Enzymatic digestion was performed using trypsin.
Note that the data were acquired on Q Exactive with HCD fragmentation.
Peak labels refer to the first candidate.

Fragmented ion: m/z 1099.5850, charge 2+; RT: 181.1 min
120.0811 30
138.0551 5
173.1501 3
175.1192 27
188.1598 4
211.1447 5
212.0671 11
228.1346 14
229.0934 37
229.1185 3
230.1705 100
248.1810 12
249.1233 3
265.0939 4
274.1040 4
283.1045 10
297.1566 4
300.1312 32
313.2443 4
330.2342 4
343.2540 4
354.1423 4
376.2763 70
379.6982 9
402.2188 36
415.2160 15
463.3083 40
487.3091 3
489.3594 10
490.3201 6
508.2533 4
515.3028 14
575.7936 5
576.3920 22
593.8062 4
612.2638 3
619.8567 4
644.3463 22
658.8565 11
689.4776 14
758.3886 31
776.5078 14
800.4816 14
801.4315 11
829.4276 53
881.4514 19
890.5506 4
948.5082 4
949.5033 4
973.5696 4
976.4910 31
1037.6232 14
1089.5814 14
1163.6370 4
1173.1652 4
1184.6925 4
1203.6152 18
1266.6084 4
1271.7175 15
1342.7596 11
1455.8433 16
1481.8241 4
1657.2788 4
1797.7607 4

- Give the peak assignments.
  376.28 (y1), 463.31 (y2), 576.39 (y3), 689.48 (y4), 776.51 (y5), 890.55 (y6), 1037.62 (y7), 1184.69 (y8), 1271.72 (y9), 1342.76 (y10), 1455.84 (y11), 229.09 (b2), 300.13 (b3), 212.07 (b2-17), 283.10 (b3-17), 354.14 (b4-17), 274.10 (internal-SEG), 120.08 (immonium F), 230.17 (whole tag)

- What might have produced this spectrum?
  NNAASEGVLASFFNSLLSK[+229.1629]
Assignment confidence: 0.99

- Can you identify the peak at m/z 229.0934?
  The peak at m/z 229.0934 belongs to b2, i.e. the first 2 residues (NN), charge 1+.

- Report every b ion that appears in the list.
  b2 and b3.